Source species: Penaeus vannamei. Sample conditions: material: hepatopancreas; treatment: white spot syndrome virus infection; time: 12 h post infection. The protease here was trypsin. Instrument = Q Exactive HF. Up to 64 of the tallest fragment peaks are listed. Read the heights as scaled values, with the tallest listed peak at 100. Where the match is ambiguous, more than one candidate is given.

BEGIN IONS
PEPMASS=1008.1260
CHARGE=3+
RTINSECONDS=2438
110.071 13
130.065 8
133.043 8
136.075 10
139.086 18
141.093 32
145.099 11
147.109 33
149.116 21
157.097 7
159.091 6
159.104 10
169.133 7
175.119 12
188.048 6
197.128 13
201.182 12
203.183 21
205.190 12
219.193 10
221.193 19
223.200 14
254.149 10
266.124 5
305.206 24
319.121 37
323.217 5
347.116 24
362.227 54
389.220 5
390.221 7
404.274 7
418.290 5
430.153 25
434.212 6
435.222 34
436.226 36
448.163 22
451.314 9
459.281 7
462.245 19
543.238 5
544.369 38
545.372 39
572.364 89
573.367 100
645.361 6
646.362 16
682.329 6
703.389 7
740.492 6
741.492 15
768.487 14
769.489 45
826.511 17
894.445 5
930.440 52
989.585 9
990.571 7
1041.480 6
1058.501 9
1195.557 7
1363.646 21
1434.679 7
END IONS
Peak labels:
  110.07 immonium H
  133.04 a1
  136.08 immonium Y
  159.09 immonium W
  175.12 y1
  319.12 a2
  347.12 b2
  430.15 b3-H2O
  434.21 int PAHQ
  448.16 b3
  462.25 y3
  543.24 b4-H2O
  682.33 y13²⁺
  930.44 y9
  1041.48 y10-NH3
  1058.50 y10
  1195.56 y11
  1363.65 y13
  1434.68 y14
Sequences that fit:
- C(cam)WTLASQQETGYYAPAHQPGAAGDWTR, 0.90
Modifications: carbamidomethylation on C1 | Elemental formula: C133H188N38O42S | Monoisotopic mass: 3021.3464 Da | Precursor mass error: +3.2 ppm | Backbone bonds with an ion: 9 of 26 | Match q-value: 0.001